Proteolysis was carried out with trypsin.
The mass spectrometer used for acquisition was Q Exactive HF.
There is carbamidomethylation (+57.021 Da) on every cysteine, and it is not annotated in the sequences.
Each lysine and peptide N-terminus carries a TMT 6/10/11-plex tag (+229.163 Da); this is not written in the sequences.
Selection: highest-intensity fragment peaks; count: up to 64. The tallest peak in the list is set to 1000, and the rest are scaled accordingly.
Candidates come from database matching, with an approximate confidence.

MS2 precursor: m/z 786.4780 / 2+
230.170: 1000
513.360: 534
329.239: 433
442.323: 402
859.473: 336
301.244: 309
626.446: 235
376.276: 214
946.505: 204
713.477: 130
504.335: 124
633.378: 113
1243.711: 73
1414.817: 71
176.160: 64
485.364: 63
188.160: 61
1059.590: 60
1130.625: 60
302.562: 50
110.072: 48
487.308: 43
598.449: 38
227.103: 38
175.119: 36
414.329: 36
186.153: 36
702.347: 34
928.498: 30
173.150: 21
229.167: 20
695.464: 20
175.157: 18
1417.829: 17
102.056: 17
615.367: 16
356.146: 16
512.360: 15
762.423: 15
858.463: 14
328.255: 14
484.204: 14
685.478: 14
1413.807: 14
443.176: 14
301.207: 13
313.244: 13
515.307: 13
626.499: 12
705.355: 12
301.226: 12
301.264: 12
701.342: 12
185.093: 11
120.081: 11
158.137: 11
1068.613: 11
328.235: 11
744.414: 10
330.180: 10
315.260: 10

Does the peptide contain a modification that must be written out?
None to report.

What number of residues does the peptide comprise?
Residues: 10.

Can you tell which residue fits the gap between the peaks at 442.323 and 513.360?
That is a gap of 71.037, so it matches alanine (A) (residue mass 71.037).

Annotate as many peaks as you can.
mz,ion
102.056,immonium E
185.093,internal SP
227.103,internal PE
230.170,whole tag
301.244,a1
329.239,b1
356.146,internal PEE
376.276,y1
414.329,a2
442.323,b2
443.176,internal SPEE
484.204,internal PEEQ
485.364,a3
487.308,y2-NH3
504.335,y2
513.360,b3
598.449,a4
615.367,y3-H2O
626.446,b4
633.378,y3
685.478,a5
695.464,b5-H2O
713.477,b5
744.414,y4-H2O
762.423,y4
859.473,y5
928.498,y6-H2O
946.505,y6
1059.590,y7
1068.613,b8
1130.625,y8
1243.711,y9

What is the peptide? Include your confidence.
VLAISPEEQK
Confidence in the match: firm, 99%

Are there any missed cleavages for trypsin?
It has none.

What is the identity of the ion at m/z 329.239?
The peak at m/z 329.239 is b1: the first residue (V), charge 1+.

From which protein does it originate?
Unconventional myosin-XVIIIa (Myo18a, Q9JMH9), residues 651 to 660.